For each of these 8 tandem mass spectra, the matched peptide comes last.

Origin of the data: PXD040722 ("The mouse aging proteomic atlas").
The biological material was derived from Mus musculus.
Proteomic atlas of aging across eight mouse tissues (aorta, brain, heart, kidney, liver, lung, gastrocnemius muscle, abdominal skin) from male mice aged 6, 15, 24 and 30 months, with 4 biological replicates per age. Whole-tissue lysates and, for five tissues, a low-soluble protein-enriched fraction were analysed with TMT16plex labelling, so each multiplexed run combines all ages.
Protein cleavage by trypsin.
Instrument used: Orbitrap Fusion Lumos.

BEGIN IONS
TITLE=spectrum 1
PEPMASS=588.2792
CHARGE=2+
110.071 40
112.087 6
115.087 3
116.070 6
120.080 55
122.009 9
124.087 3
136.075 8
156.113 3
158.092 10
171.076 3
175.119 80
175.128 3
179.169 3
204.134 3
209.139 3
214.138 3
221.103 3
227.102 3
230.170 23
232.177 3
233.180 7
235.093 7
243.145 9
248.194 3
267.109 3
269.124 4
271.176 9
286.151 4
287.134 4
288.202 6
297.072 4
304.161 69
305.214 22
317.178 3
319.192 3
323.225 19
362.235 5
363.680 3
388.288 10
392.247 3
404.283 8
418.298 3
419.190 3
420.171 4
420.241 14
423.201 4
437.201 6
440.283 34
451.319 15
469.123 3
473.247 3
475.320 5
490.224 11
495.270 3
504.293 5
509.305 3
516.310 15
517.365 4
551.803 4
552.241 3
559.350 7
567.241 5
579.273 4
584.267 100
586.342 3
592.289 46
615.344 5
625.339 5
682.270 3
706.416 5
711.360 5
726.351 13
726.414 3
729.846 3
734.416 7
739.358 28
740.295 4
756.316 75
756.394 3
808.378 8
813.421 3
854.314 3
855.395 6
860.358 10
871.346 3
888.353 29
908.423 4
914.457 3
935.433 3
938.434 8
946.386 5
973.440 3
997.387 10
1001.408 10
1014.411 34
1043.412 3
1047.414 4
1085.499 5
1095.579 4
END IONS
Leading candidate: [+304.2071]-DGDFC[+45.9877]IR, probability 85%
Ions assigned: 112.087 immonium R-NH3 | 120.080 immonium F | 158.092 y1-NH3 | 175.119 y1 | 271.176 y2-NH3 | 288.202 y2 | 297.072 internal FC[+45.9877] | 305.214 tag ion | 392.247 a1 | 419.190 y3-H2O | 420.171 y3-NH3 | 420.241 b1 | 437.201 y3 | 469.123 internal GDFC[+45.9877] | 567.241 y4-NH3 | 579.273 parent-H2O^2 | 584.267 y4 | 592.289 b3 | 682.270 y5-NH3 | 711.360 a4 | 739.358 b4 | 756.316 y6 | 860.358 a5 | 888.353 b5

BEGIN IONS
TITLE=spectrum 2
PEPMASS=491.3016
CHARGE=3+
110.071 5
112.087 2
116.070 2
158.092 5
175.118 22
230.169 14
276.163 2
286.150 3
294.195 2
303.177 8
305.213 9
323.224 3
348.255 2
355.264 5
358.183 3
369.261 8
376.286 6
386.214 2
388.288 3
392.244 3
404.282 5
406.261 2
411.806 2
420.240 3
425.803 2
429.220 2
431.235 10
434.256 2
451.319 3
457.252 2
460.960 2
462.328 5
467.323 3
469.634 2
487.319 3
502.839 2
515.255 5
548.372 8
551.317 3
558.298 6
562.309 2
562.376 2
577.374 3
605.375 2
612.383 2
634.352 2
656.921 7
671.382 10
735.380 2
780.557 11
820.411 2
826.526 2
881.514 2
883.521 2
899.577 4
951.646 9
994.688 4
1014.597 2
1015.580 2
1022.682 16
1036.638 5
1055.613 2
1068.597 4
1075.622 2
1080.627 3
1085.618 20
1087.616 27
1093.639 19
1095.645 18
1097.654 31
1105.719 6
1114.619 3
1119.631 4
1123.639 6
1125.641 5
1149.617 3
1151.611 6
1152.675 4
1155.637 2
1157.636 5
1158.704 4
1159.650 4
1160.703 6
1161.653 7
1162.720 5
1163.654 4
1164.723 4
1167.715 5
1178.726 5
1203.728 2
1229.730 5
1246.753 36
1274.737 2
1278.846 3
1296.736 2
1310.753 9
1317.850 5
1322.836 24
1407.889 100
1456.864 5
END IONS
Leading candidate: (tmtpro)-K(tmtpro)LTAM(ox)QR, probability 90%
Modifications: a TMTpro tag on the N-terminus, a TMTpro tag on K1 and oxidation on M5; Monoisotopic mass: 1470.8838 Da; Precursor error: -0.5 ppm; Bonds covered: 6 of 6; Protein match: Calcium uptake protein 1, mitochondrial (Micu1, Q8VCX5)
Ions assigned: 112.087 immonium R-NH3 | 158.092 y1-NH3 | 175.118 y1 | 286.150 y2-NH3 | 303.177 y2 | 305.213 tag ion | 369.261 b1^2 | 386.214 y3-CH4SO | 425.803 b2^2 | 457.252 y4-CH4SO | 467.323 b3-H2O^2 | 502.839 b4-H2O^2 | 558.298 y5-CH4SO | 671.382 y6-CH4SO | 735.380 y6 | 951.646 b3 | 994.688 a4 | 1022.682 b4 | 1105.719 b5-CH4SO

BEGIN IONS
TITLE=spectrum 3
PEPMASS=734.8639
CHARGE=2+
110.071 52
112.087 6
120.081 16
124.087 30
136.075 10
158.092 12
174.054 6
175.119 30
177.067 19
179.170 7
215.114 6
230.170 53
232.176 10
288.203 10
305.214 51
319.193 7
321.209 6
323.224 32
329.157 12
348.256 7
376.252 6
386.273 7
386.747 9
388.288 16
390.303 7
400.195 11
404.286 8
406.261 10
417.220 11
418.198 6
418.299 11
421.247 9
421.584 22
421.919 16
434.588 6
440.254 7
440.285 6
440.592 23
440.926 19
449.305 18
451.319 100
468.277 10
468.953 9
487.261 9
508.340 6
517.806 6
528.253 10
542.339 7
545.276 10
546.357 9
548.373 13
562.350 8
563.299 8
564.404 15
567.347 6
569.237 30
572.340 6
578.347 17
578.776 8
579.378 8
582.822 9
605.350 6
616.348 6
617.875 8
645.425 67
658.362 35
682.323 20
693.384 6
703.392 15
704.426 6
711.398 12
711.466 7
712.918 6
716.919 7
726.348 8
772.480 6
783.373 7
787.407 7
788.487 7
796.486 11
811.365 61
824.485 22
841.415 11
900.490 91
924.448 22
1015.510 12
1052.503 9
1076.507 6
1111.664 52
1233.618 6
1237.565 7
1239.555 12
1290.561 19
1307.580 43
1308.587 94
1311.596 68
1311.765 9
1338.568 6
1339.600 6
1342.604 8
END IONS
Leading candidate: [+304.2071]-C[+45.9877]DLEIQANGR, probability 90%
Protein match: Protein-glutamine gamma-glutamyltransferase 2 (Tgm2, P21981)
Ions assigned: 112.087 immonium R-NH3 | 158.092 y1-NH3 | 175.119 y1 | 215.114 y2-NH3 | 305.214 tag ion | 329.157 y3-NH3 | 400.195 y4-NH3 | 417.220 y4 | 528.253 y5-NH3 | 545.276 y5 | 569.237 b2 | 658.362 y6 | 682.323 b3 | 726.348 parent-NH3^2 | 783.373 a4 | 787.407 y7 | 811.365 b4 | 900.490 y8 | 924.448 b5 | 1015.510 y9 | 1052.503 b6

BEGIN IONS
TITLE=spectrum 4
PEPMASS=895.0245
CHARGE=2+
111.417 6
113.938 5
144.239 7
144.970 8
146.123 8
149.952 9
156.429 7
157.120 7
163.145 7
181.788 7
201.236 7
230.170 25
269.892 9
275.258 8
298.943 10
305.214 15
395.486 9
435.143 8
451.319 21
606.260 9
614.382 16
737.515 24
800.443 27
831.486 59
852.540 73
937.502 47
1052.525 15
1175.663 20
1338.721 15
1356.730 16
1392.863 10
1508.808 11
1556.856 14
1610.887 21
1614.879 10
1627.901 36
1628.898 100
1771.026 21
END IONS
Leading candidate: (tmtpro)-K(tmtpro)DHGEYK(tmtpro), probability 99%
Modifications: a TMTpro tag on the N-terminus, a TMTpro tag on K1 and a TMTpro tag on K7; Monoisotopic mass: 1788.0352 Da; Precursor error: -0.4 ppm; Bonds covered: 5 of 6; Protein match: Myomesin 2 (Myom2, Q14BI5)
Ions assigned: 305.214 tag ion | 451.319 y1 | 614.382 y2 | 737.515 b1 | 800.443 y4 | 852.540 b2 | 937.502 y5 | 1052.525 y6 | 1175.663 b5 | 1338.721 b6

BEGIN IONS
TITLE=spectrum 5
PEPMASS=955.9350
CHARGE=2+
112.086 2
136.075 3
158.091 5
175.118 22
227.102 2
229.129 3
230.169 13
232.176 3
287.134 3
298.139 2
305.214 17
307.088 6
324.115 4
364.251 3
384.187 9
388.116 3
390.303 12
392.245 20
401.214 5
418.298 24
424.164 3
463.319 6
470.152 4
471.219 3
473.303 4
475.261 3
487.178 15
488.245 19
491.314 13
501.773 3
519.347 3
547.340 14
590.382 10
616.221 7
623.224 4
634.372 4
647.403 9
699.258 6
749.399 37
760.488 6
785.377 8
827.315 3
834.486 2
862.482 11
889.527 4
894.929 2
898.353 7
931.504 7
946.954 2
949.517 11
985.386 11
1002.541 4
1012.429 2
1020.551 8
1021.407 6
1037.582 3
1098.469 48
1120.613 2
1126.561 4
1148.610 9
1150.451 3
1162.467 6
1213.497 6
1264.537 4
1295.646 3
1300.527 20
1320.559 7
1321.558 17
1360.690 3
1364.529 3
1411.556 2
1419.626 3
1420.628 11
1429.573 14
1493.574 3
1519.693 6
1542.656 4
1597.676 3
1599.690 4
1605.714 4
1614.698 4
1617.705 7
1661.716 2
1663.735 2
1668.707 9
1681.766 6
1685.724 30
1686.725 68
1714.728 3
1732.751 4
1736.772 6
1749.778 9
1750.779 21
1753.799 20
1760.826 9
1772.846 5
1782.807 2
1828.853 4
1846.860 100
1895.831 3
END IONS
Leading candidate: [+304.2071]-LESDISAQM[+15.9949]EYC[+45.9877]R, probability 90%
Protein match: Fibrinogen beta chain (Fgb, Q8K0E8)
Ions assigned: 112.086 immonium R-NH3 | 136.075 immonium Y | 158.091 y1-NH3 | 175.118 y1 | 287.134 internal SAQ | 305.214 tag ion | 307.088 y2-NH3 | 324.115 y2 | 390.303 a1 | 418.298 b1 | 470.152 y3-NH3 | 487.178 y3 | 519.347 a2 | 547.340 b2 | 616.221 y4 | 634.372 b3 | 699.258 y5-CH4SO | 749.399 b4 | 827.315 y6-CH4SO | 834.486 a5 | 862.482 b5 | 898.353 y7-CH4SO | 931.504 b6-H2O | 949.517 b6 | 985.386 y8-CH4SO | 1002.541 b7-H2O | 1020.551 b7 | 1098.469 y9-CH4SO | 1120.613 a8 | 1148.610 b8 | 1162.467 y9 | 1213.497 y10-CH4SO | 1295.646 b9 | 1300.527 y11-CH4SO | 1360.690 b10-CH4SO | 1364.529 y11 | 1429.573 y12-CH4SO | 1493.574 y12

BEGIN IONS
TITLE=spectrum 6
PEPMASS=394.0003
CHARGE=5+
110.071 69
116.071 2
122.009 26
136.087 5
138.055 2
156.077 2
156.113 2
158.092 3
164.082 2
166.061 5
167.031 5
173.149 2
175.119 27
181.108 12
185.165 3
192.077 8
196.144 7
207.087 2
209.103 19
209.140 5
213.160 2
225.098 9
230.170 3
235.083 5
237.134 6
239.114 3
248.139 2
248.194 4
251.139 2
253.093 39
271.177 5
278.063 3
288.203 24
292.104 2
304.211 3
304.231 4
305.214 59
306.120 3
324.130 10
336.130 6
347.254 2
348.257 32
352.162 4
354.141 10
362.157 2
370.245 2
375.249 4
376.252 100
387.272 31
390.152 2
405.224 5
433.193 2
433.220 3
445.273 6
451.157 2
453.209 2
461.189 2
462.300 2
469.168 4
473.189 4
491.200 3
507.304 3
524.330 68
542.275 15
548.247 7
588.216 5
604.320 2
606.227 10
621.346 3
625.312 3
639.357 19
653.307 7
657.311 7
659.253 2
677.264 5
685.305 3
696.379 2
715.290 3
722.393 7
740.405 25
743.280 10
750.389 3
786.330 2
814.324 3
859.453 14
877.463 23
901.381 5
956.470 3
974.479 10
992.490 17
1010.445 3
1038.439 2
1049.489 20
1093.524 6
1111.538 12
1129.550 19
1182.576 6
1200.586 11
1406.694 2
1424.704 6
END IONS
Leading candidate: [+304.2071]-AC[+45.9877]QIAHDHTDHVIR, probability 90%
Protein match: Cytochrome P450 4B1 (Cyp4b1, Q64462)
Ions assigned: 110.071 immonium H | 158.092 y1-NH3 | 175.119 y1 | 181.108 internal AH-CO | 185.165 internal VI-CO | 209.103 internal AH | 209.140 internal HV-CO | 213.160 internal VI | 225.098 internal HD-CO | 237.134 internal HV | 239.114 internal HT | 253.093 internal HD | 271.177 y2-NH3 | 278.063 internal C[+45.9877]Q | 288.203 y2 | 305.214 tag ion | 324.130 internal AHD | 336.130 internal DHT-H2O | 348.257 a1 | 352.162 internal DHV | 354.141 internal DHT | 370.245 y3-NH3 | 376.252 b1 | 387.272 y3 | 390.152 internal HDH | 453.209 internal TDHV | 461.189 internal AHDH | 469.168 internal DHTD | 491.200 internal HDHT | 507.304 y4-NH3 | 524.330 y4 | 621.346 y5-H2O | 625.312 a3 | 639.357 y5 | 653.307 b3 | 722.393 y6-H2O | 740.405 y6 | 859.453 y7-H2O | 877.463 y7 | 956.470 b6-H2O | 974.479 b6 | 992.490 y8 | 1111.538 y9-H2O | 1129.550 y9 | 1182.576 y10-H2O | 1200.586 y10 | 1424.704 y12-NH3

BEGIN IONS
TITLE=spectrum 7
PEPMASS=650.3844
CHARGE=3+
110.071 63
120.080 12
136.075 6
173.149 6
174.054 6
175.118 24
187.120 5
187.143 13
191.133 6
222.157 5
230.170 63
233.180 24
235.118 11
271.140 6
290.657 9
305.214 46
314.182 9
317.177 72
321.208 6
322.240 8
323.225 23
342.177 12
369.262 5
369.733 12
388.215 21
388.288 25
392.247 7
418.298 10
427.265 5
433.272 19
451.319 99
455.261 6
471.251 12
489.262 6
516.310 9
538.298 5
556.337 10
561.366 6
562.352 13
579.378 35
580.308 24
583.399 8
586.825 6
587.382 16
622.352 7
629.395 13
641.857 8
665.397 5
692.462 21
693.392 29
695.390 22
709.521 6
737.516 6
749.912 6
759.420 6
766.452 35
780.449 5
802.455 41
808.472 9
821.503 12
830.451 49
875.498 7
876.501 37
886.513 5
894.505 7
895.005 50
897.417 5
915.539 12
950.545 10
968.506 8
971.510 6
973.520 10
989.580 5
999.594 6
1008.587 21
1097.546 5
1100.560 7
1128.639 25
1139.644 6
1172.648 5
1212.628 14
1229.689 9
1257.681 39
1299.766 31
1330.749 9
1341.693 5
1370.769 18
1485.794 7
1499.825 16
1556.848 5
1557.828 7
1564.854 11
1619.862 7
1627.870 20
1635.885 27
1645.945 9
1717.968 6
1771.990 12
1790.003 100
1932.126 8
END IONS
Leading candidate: [+304.2071]-K[+304.2071]C[+45.9877]LEELQK[+304.2071], probability 90%
Protein match: Proteasome subunit beta type-2 (Psmb2, Q9R1P3)
Ions assigned: 305.214 tag ion | 369.262 b1^2 | 451.319 y1 | 561.366 y2-H2O | 562.352 y2-NH3 | 579.378 y2 | 692.462 y3 | 709.521 a1 | 737.516 b1 | 749.912 b7^2 | 821.503 y4 | 886.513 b2 | 950.545 y5 | 999.594 b3 | 1128.639 b4 | 1212.628 y7 | 1229.689 a5 | 1257.681 b5 | 1370.769 b6

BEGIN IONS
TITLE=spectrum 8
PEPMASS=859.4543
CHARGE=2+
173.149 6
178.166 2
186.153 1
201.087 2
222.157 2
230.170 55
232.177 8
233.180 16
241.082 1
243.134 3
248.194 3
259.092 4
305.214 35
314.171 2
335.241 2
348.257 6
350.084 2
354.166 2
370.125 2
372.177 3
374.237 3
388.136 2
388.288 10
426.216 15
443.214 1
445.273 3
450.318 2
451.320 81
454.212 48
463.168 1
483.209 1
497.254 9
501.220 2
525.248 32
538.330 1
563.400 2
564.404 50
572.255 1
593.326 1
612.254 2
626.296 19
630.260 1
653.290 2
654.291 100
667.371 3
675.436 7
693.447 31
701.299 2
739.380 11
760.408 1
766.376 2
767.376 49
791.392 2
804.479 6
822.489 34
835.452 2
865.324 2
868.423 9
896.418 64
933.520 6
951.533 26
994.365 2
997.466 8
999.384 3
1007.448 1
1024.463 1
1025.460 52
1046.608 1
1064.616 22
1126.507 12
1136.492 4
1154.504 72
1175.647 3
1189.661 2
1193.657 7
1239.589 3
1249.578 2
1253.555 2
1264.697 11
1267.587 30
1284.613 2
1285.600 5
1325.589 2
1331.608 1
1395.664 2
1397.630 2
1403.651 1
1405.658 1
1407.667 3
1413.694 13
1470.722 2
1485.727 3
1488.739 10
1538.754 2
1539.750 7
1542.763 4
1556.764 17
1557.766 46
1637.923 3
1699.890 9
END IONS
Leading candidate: [+304.2071]-C[+45.9877]AELEEELK[+304.2071], probability 90%
Protein match: Tropomyosin alpha-1 chain (Tpm1, P58771)
Ions assigned: 201.087 internal AE | 241.082 internal EE-H2O | 243.134 internal EL | 259.092 internal EE | 305.214 tag ion | 314.171 internal AEL | 354.166 internal ELE-H2O | 370.125 internal EEE-H2O | 372.177 internal ELE | 388.136 internal EEE | 426.216 a1 | 443.214 internal AELE | 451.320 y1 | 454.212 b1 | 497.254 a2 | 501.220 internal ELEE | 525.248 b2 | 564.404 y2 | 626.296 a3 | 654.291 b3 | 675.436 y3-H2O | 693.447 y3 | 739.380 a4 | 767.376 b4 | 804.479 y4-H2O | 822.489 y4 | 868.423 a5 | 896.418 b5 | 933.520 y5-H2O | 951.533 y5 | 997.466 a6 | 1007.448 b6-H2O | 1025.460 b6 | 1046.608 y6-H2O | 1064.616 y6 | 1126.507 a7 | 1136.492 b7-H2O | 1154.504 b7 | 1175.647 y7-H2O | 1193.657 y7 | 1239.589 a8 | 1249.578 b8-H2O | 1264.697 y8 | 1267.587 b8